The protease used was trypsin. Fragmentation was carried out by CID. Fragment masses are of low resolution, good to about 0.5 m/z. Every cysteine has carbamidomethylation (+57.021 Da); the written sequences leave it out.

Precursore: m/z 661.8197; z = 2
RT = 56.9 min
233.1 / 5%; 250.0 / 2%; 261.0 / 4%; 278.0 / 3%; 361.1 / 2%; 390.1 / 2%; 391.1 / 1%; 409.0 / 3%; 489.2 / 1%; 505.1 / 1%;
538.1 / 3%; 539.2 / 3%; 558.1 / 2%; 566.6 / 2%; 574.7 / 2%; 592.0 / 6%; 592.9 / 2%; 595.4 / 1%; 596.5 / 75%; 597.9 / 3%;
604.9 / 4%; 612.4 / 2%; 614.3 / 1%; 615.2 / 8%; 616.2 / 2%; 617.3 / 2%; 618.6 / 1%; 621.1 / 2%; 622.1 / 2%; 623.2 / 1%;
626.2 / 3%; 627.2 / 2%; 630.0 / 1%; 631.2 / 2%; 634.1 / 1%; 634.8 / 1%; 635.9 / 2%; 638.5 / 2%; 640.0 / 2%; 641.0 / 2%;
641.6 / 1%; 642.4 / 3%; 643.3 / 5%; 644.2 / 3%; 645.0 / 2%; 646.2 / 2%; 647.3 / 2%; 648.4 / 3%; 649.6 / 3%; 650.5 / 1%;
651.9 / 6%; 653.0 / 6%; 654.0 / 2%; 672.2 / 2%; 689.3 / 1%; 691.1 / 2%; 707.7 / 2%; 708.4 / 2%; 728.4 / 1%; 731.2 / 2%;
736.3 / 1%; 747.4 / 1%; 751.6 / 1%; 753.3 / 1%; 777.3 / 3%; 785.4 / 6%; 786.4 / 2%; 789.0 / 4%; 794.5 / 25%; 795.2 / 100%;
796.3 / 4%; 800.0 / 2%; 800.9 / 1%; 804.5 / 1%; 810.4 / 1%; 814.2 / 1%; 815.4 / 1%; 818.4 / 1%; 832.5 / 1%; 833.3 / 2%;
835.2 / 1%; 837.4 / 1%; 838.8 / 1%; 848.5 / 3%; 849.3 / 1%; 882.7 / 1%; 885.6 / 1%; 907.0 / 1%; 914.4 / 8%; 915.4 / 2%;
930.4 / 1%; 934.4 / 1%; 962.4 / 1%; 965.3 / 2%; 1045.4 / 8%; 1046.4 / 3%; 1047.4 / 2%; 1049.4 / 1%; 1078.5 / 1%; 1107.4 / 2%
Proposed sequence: NYMEGLPELEK
How sure: 99%
Modified residues: none
Monoisotopic mass: 1321.6224 Da
Precursor mass error: +1.8 ppm
Bond coverage: 4 of 10
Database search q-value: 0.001
Residues whose order the peaks leave open: N1-Y2, G5-L6, P7-K11
Fragment ions:
mz,ion
615.2,y_5
1045.4,y_9
914.4,y_8
785.4,y_7
261.0,b_2-NH3
1046.4,y_9 isotope
409.0,b_3
538.1,b_4
278.0,b_2
777.3,a_7
915.4,y_8 isotope
250.0,a_2
786.4,y_7 isotope
616.2,y_5 isotope